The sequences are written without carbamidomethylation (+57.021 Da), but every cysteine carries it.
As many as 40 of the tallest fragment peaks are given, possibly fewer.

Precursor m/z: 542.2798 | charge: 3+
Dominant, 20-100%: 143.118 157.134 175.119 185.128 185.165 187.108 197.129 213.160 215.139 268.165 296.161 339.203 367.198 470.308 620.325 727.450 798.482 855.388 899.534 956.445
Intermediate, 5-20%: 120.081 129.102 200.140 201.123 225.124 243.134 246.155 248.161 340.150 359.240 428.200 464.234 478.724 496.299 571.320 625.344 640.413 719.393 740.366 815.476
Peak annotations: 175.119 y1 | 185.165 a2 | 213.160 b2 | 246.155 y2 | 359.240 y3 | 428.200 y7^2 | 478.724 y8^2 | 496.299 y4 | 625.344 y5 | 740.366 y6 | 855.388 y7 | 956.445 y8
Peptide: VIELDVTN(+0.98)DEHLAR (very high, 99%)
PTMs: deamidation on N8
Theoretical neutral mass: 1623.8104 Da
Error: +4.4 ppm
Explained intensity: 35%
Protein match: Enoyl-[acyl-carrier-protein] reductase [NADH] (fabI, A0ABY6I3I3)
Residues: 60-73
Order not shown by the fragments: V1-I2, E3-V6

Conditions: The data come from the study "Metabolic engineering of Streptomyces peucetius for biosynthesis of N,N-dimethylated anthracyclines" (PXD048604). The biological material was derived from Streptomyces peucetius subsp. caesius. The peptides result from digestion with trypsin. Mass spectrometer: Q Exactive HF. Fragmentation method: HCD.